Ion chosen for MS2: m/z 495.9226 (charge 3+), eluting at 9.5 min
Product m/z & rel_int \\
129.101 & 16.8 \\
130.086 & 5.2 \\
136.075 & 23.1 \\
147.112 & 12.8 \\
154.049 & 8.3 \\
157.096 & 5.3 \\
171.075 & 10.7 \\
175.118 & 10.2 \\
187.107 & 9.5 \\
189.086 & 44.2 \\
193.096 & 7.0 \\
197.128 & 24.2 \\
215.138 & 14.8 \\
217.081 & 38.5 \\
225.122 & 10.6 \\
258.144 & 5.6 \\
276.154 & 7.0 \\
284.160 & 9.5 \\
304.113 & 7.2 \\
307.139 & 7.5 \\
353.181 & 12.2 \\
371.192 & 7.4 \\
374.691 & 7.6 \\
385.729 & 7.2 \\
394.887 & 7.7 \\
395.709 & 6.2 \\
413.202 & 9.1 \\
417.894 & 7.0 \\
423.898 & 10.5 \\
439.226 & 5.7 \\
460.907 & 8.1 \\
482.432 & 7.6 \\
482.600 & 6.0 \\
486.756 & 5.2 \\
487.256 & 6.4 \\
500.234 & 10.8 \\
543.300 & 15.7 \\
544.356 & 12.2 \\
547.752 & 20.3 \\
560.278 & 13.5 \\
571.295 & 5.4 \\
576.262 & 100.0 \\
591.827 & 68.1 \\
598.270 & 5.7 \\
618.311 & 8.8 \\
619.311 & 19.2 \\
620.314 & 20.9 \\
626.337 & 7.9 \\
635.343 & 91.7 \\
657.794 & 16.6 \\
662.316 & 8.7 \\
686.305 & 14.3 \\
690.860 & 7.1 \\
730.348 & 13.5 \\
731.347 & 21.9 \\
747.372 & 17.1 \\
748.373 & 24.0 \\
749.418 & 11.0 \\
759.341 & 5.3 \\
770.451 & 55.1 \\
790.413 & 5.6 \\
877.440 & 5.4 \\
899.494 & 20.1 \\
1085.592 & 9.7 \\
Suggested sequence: SESPK[Carboxymethyl]EPEQLRK
How sure: fair
Precursor neutral mass: 1484.746 Da
Peak labels:
mz,ion
129.101,y1-H2O
130.086,y1-NH3
147.112,y1
189.086,a2
217.081,b2
304.113,b3
353.181,int SPK[Carboxymethyl]-H2O
371.192,int SPK[Carboxymethyl]
385.729,y6++
394.887,y9+++
413.202,int PK[Carboxymethyl]E
423.898,y10+++
500.234,int ESPK[Carboxymethyl]
543.300,y8++
544.356,y4
591.827,y9++
626.337,y10-H2O++
635.343,y10++
690.860,y11-H2O++
770.451,y6
899.494,y7
1085.592,y8

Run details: Biological source: Homo sapiens. Experimental condition: strain: JVM2; material: nuclear protein extract; genotype: BioID2-SOX11 fusion; treatment: doxycycline 0.1 ug/mL and biotin 50 uM; time: 24 h; extract: streptavidin pull-down of biotinylated proteins. Protein digestion was performed with trypsin. For these measurements the instrument was Orbitrap Fusion Lumos and fragmentation was done by HCD.